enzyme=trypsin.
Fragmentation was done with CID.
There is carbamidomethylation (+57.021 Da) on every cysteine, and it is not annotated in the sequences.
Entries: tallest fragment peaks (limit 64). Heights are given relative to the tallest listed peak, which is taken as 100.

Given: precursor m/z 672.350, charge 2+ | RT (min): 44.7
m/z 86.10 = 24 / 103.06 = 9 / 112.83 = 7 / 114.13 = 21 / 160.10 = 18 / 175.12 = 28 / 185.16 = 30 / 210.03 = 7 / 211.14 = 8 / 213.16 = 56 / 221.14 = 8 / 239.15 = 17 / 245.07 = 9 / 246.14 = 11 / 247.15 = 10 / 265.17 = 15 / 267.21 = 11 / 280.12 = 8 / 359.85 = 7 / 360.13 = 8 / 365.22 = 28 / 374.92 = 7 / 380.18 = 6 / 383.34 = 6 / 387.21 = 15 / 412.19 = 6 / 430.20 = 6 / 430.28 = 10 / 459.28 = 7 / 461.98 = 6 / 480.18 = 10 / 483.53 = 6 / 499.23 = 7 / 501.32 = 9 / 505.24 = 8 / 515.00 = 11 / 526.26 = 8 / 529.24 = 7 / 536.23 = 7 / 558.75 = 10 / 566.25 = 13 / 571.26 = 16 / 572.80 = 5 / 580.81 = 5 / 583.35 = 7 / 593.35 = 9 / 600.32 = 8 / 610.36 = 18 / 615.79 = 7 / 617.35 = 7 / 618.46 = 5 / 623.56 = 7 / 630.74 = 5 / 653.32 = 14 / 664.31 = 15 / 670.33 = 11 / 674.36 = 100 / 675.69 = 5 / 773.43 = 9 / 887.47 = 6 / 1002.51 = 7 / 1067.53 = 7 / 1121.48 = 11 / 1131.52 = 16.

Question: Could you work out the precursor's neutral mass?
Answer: (m/z − 1.00728) × 2 = 1342.685 Da.

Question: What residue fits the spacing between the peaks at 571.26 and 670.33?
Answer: The spacing of 99.07 matches valine (V), whose residue mass is 99.07.

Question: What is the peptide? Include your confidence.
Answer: IVEDNVPM(+15.99)AIAR (0.99)

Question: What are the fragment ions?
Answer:
m/z 86.10: immonium L/I
m/z 175.12: y1
m/z 185.16: a2
m/z 213.16: b2
m/z 430.28: y4
m/z 571.26: b5
m/z 610.36: y6-CH4SO
m/z 653.32: b6-NH3
m/z 670.33: b6
m/z 674.36: y6
m/z 773.43: y7
m/z 887.47: y8
m/z 1002.51: y9
m/z 1131.52: y10

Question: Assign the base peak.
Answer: The ion at m/z 674.36 is y6, corresponding to the last 6 residues (PMAIAR), charge 1+.